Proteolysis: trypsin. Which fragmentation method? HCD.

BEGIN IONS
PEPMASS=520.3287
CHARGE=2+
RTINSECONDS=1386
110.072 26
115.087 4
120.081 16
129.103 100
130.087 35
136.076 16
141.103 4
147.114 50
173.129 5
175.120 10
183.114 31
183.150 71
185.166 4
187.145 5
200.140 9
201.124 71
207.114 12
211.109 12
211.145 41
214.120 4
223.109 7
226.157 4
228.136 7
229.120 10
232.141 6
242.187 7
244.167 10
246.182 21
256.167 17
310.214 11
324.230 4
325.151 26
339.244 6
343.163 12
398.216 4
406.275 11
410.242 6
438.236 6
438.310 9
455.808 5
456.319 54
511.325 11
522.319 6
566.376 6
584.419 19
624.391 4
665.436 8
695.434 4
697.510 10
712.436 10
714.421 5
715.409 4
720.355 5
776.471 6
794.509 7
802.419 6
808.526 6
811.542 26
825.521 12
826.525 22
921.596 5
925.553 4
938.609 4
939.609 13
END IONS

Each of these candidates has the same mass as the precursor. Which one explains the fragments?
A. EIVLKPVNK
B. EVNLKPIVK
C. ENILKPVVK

B
The counts of b and y ions that match are 2 for A, 10 for B and 3 for C.

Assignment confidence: very high
Interpreted peaks:
mz,ion
129.103,y1-H2O
130.087,y1-NH3
147.114,y1
183.150,int PI-CO
200.140,int NL-CO
201.124,a2
211.109,b2-H2O
211.145,int PI
214.120,int VN
226.157,int KP
228.136,int NL
229.120,b2
242.187,int LK
246.182,y2
310.214,int PIV
325.151,b3-H2O
343.163,b3
406.275,y7++
438.236,b4-H2O
438.310,y4-H2O
455.808,y8++
456.319,y4
511.325,precursor-H2O++
584.419,y5
697.510,y6
776.471,b7-H2O
794.509,y7-NH3
811.542,y7